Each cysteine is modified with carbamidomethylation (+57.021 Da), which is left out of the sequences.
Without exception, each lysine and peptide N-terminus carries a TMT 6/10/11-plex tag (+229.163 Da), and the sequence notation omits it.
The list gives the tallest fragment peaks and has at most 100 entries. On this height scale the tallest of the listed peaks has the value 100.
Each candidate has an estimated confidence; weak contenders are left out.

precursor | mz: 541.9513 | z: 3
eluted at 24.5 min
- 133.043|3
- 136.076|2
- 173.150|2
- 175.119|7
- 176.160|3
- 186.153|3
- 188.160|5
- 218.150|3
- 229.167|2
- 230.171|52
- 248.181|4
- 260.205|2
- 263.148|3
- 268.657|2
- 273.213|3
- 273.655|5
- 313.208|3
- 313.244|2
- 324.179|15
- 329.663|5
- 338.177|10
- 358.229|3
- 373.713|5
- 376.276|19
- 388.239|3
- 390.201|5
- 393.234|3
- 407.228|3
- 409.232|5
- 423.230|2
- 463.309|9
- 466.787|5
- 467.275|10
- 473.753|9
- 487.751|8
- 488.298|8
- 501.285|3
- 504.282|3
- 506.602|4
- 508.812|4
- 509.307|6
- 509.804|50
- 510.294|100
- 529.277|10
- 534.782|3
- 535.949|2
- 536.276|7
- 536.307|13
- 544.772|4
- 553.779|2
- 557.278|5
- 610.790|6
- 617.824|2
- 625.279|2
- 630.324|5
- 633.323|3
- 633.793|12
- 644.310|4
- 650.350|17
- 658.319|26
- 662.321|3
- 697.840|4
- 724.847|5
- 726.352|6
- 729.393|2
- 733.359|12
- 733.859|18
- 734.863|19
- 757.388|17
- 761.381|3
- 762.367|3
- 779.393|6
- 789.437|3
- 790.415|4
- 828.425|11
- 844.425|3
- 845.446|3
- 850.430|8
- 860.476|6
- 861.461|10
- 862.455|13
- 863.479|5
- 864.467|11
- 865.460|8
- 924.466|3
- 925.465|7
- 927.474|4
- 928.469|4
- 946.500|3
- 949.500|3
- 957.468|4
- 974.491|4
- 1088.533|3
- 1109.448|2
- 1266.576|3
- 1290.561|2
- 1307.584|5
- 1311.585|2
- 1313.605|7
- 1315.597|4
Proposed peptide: CREVAENCK (0.99)
PTMs: only the fixed ones
Calculated monoisotopic mass: 1622.8274 Da
Mass error: +2.8 ppm
Explained intensity: 34%
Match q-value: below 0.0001
From protein: Isocitrate dehydrogenase [NAD] subunit alpha, mitochondrial (Idh3a, Q9D6R2)
Protein positions: 215-223
Observed mass: 1622.832 Da
Order not fixed by the main ion series: none
What each peak is:
| m/z | ion |
|---|---|
| 133.043 | C(cam) immonium |
| 230.171 | intact tag |
| 268.657 | y2++ |
| 273.655 | b2++ |
| 329.663 | b3-NH3++ |
| 338.177 | b3++ |
| 376.276 | y1 |
| 390.201 | b1 |
| 423.230 | b5++ |
| 487.751 | b6++ |
| 529.277 | b2-NH3 |
| 535.949 | prec-H2O+++ |
| 536.276 | prec-NH3+++ |
| 536.307 | y2 |
| 544.772 | b7++ |
| 617.824 | y8++ |
| 633.323 | y3-NH3 |
| 650.350 | y3 |
| 658.319 | b3-NH3 |
| 757.388 | b4-NH3 |
| 761.381 | y4-H2O |
| 762.367 | y4-NH3 |
| 779.393 | y4 |
| 828.425 | b5-NH3 |
| 845.446 | b5 |
| 850.430 | y5 |
| 946.500 | a6 |
| 949.500 | y6 |
| 957.468 | b6-NH3 |
| 974.491 | b6 |
| 1088.533 | b7 |

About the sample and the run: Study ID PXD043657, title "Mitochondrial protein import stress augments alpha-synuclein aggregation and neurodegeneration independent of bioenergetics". Organism of origin: Mus musculus. Experimental condition: material: spinal cord, Triton X-100 insoluble fraction; extract: 0.5% Triton X-100 insoluble fraction. Proteolysis: trypsin. The spectra were recorded on Orbitrap Fusion Lumos.